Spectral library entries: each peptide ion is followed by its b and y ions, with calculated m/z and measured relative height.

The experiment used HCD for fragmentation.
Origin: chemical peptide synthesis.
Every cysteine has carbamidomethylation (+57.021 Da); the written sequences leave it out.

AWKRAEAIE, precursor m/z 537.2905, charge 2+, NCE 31
(148.060 43) [y1]
(258.124 23) [b2]
(261.145 24) [y2]
(371.703 19) [b6^2]
(407.222 38) [b7^2]
(463.764 29) [b8^2]
(501.772 12) [y8^2]
(542.320 6) [b4]
(613.357 7) [b5]
(688.362 16) [y6]
(742.399 52) [b6]
(813.437 100) [b7]
(816.457 50) [y7]
(926.521 39) [b8]

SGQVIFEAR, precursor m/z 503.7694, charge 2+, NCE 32
(145.061 17) [b2]
(175.119 15) [y1]
(246.156 27) [y2]
(273.119 54) [b3]
(318.179 2) [y5^2]
(372.188 18) [b4]
(375.199 13) [y3]
(485.272 2) [b5]
(522.267 66) [y4]
(635.351 100) [y5]
(734.420 61) [y6]
(832.420 6) [b8]
(862.478 4) [y7]
(919.500 1) [y8]

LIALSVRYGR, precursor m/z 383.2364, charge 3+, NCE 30
(175.119 3) [y1]
(227.175 3) [b2]
(325.690 1) [y5^2]
(369.206 4) [y6^2]
(395.204 3) [y3]
(425.748 7) [y7^2]
(461.267 100) [y8^2]
(517.809 27) [y9^2]
(737.405 2) [y6]

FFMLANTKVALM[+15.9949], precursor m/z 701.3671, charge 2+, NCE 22
(166.053 81) [y1]
(279.137 44) [y2]
(295.144 95) [b2]
(350.174 16) [y3]
(426.185 76) [b3]
(449.243 10) [y4]
(539.269 26) [b4]
(554.299 42) [y10^2]
(562.302 6) [b10^2]
(577.338 19) [y5]
(610.306 27) [b5]
(618.844 8) [b11^2]
(627.833 11) [y11^2]
(678.385 23) [y6]
(724.349 6) [b6]
(792.428 71) [y7]
(825.396 6) [b7]
(863.466 100) [y8]
(953.491 3) [b8]
(976.550 55) [y9]
(1052.560 15) [b9]
(1107.590 45) [y10]
(1123.597 32) [b10]
(1236.681 31) [b11]

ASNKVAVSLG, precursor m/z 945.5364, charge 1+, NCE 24
(401.214 14) [b4]
(500.283 37) [b5]
(571.320 36) [b6]
(670.388 100) [b7]
(673.424 3) [y7]
(757.420 32) [b8]
(787.467 3) [y8]
(870.504 58) [b9]

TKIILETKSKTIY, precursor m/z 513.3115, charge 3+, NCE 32
(182.081 100) [y1]
(230.150 86) [b2]
(295.165 16) [y2]
(343.234 34) [b3]
(349.726 1) [b6^2]
(370.221 5) [y6^2]
(396.213 3) [y3]
(420.745 31) [y7^2]
(456.318 16) [b4]
(464.297 2) [b8^2]
(485.266 11) [y8^2]
(507.813 12) [b9^2]
(524.308 6) [y4]
(541.808 40) [y9^2]
(569.402 8) [b5]
(571.861 7) [b10^2]
(598.350 48) [y10^2]
(611.340 28) [y5]
(622.385 10) [b11^2]
(654.892 76) [y11^2]
(698.445 11) [b6]
(718.940 9) [y12^2]
(739.435 11) [y6]
(840.483 14) [y7]
(969.525 13) [y8]
(1014.619 12) [b9]
(1082.609 19) [y9]

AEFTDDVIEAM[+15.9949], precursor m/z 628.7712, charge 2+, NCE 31
(166.053 100) [y1]
(201.087 41) [b2]
(237.090 80) [y2]
(366.133 13) [y3]
(449.203 5) [b4]
(564.230 3) [b5]
(679.257 11) [b6]
(778.325 13) [b7]
(891.409 6) [b8]